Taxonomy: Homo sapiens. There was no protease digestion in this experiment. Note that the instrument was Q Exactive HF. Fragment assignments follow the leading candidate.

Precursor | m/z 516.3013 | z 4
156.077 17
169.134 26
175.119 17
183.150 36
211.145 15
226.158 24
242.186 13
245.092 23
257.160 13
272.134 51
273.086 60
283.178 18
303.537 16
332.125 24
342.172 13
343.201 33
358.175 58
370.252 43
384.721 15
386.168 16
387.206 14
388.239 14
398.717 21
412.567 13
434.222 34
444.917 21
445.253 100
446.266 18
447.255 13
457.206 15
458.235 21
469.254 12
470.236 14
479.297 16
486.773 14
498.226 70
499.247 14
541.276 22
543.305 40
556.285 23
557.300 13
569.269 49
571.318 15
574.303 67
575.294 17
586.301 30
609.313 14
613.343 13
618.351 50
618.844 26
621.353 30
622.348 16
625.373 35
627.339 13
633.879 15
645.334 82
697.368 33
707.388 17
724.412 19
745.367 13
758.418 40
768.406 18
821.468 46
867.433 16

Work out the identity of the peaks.
343.201 [y3+], 625.373 [y6+], 633.879 [y12++], 272.134 [b2+], 498.226 [b4+], 569.269 [b5+], 697.368 [b6+], 398.717 [b7++], 557.300 [b10++], 621.353 [b11++], 470.236 [a4+], 541.276 [a5+], 283.178 [internal GPK], 479.297 [internal PVGPK]

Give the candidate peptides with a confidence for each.
RDPEAKVGFLKPVGPKPIN, probability 99%

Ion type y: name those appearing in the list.
y3, y6 and y12.

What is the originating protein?
FYN-binding protein 1 (FYB1, O15117), residues 101 to 119.

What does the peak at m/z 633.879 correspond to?
The peak at m/z 633.879 belongs to y12++, i.e. the last 12 residues (GFLKPVGPKPIN), charge 2+.